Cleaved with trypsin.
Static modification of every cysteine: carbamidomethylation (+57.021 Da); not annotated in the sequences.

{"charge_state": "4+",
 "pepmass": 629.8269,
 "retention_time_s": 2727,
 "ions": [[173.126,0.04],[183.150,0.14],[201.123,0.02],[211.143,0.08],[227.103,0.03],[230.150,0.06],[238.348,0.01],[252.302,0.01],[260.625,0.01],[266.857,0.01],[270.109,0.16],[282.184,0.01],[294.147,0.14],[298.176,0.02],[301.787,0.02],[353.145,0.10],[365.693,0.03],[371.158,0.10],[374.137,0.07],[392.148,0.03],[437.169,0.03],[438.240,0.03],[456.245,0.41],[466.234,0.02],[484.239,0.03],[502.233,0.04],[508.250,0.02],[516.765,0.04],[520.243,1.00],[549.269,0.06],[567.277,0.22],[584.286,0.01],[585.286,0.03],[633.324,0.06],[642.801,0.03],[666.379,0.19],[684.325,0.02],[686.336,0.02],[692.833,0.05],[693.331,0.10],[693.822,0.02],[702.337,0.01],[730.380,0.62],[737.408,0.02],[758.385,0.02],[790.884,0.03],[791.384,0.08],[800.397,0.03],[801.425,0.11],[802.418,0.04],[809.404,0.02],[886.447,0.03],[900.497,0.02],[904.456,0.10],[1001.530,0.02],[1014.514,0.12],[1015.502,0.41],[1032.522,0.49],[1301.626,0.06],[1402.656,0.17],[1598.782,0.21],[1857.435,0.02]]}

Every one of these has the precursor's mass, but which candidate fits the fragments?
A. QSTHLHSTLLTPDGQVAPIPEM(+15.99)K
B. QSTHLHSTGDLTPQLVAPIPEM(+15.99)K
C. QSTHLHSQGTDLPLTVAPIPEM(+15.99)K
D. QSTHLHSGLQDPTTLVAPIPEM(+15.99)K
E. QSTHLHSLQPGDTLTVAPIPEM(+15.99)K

QSTHLHSLQPGDTLTVAPIPEM(+15.99)K, option E. b and y ions that find a matching peak: 9 for A, 9 for B, 12 for C, 11 for D and 16 for E.

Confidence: 99%
Peak identities: 183.150 -> internal PI-28 | 201.123 -> internal SL | 211.143 -> internal PI | 227.103 -> internal PE | 230.150 -> y2-64 | 260.625 -> y4(2+) | 270.109 -> internal PGD | 294.147 -> y2 | 365.693 -> y6(2+) | 371.158 -> internal PGDT | 374.137 -> internal PEM(+15.99) | 456.245 -> y4-64 | 484.239 -> internal PGDTL | 502.233 -> y4-18 | 508.250 -> b9-17(2+) | 516.765 -> b9(2+) | 520.243 -> y4 | 549.269 -> b5-18 | 585.286 -> b11-17(2+) | 633.324 -> y5 | 642.801 -> b12-17(2+) | 666.379 -> y6-64 | 686.336 -> b6-18 | 692.833 -> b13-18(2+) | 693.331 -> b13-17(2+) | 730.380 -> y6 | 758.385 -> b14(2+) | 791.384 -> b7 | 800.397 -> b15-17(2+) | 801.425 -> y7 | 886.447 -> b8-18 | 900.497 -> y8 | 904.456 -> b8 | 1001.530 -> y9 | 1014.514 -> b9-18 | 1015.502 -> b9-17 | 1032.522 -> b9 | 1301.626 -> b12 | 1402.656 -> b13 | 1598.782 -> b15-18